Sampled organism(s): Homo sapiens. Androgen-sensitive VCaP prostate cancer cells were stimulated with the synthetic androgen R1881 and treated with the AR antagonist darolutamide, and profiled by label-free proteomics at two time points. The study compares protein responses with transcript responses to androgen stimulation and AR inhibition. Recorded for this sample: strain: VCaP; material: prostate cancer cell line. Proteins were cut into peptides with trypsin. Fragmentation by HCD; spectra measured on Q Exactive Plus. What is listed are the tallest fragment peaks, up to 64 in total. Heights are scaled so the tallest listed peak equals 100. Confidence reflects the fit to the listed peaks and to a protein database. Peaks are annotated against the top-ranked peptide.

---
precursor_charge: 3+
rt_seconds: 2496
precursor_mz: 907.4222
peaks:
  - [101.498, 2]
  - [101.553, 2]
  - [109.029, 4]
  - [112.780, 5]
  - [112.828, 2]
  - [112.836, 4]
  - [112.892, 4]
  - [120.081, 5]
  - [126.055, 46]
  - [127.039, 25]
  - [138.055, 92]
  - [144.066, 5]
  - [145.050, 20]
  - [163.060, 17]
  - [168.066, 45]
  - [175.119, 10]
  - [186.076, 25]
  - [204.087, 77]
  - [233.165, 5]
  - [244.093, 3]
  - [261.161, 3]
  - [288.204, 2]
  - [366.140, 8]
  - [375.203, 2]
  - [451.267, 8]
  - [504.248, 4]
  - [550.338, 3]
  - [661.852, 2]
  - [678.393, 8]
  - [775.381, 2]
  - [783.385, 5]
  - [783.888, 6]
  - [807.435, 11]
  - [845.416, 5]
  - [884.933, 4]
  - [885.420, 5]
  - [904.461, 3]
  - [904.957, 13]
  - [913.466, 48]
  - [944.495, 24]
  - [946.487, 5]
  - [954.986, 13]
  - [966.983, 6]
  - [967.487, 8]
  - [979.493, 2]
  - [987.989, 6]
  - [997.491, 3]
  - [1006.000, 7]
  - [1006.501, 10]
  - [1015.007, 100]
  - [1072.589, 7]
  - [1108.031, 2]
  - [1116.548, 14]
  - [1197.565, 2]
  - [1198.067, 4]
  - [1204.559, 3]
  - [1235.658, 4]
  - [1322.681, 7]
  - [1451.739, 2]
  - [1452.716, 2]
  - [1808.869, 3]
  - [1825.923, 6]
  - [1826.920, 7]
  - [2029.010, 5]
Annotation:
ion	m/z
y(1)	175.119
y(2)	288.204
y(3)	451.267
y(4)	550.338
y(5)	678.393
y(6)	807.435
y(7)	944.495
y(8)	1072.589
y(9)	1235.658
y(10)	1322.681
y(10)(2+)	661.852
y(11)	1451.739
y(12)(2+)	783.385
b(2)	261.161
b(3)	375.203
b(4)	504.248
a(2)	233.165
ox HexNAc fragment	138.055
ox HexNAc fragment	144.066
ox HexNAc-2H2O	168.066
ox HexNAc-H2O	186.076
ox HexNAc	204.087
ox HexHexNAc	366.140
Y0(2+)	913.466
Y1(2+)	1015.007
Y2(2+)	1116.548
Y3(2+)	1197.565
Y0	1825.923
Y1	2029.010
int NE	244.093
immonium F	120.081
y(12)(2+) M+1	783.888
Y3(2+) M+1	1198.067
Y0 M+1	1826.920
Best match: FLN[Glycan:HexNAc2Hex3]ESYKHEQVYIR picked at isotope +2
Est. probability: 90%
Modified residues: an N-glycan of composition HexNAc2Hex3 on N3 | Elemental formula: C118H180N24O49 | Calculated monoisotopic mass: 2717.2331 Da | Cleavages seen: 12 of 13 | Taxon: Homo sapiens